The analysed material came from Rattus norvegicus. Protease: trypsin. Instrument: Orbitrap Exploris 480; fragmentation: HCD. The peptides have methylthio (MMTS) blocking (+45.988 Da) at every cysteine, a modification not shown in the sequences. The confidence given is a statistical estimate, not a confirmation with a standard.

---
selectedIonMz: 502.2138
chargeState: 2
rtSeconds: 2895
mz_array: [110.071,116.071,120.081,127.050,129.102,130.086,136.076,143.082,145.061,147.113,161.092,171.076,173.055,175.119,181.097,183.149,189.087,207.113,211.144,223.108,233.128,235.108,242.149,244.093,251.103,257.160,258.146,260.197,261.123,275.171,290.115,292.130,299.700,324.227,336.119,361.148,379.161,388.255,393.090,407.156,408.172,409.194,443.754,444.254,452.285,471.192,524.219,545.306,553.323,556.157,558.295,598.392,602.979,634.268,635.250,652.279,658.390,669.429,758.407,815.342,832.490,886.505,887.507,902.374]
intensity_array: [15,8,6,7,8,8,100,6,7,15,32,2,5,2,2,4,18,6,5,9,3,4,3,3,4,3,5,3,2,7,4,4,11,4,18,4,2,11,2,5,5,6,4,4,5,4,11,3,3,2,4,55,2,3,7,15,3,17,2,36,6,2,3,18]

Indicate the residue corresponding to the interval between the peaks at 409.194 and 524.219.
That is a gap of 115.025, so it matches aspartate (D) (residue mass 115.027).

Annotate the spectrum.
147.11: y1 +K; 260.20: y2 +I; 409.19: y3 +C; 524.22: y4 +D; 652.28: y5 +Q; 815.34: y6 +Y; 408.17: y6^2; 902.37: y7 +S; 189.09: b2 +TS; 129.10: y1-18; 130.09: y1-17; 634.27: y5-18; 635.25: y5-17; 171.08: b2-18; 161.09: a2; 223.11: internal-SY-28; 244.09: internal-QD; 251.10: internal-SY; 292.13: internal-YQ; 361.15: internal-SYQ-18; 379.16: internal-SYQ; 393.09: internal-QDC; 407.16: internal-YQD; 136.08: Y immonium

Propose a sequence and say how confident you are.
TSYQDCIK (high)

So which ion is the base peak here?
The ion observed at m/z 136.076 is Y immonium. It represents the immonium ion of tyrosine.

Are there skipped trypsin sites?
No, none.

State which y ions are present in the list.
y1, y2, y3, y4, y5, y6 and y7.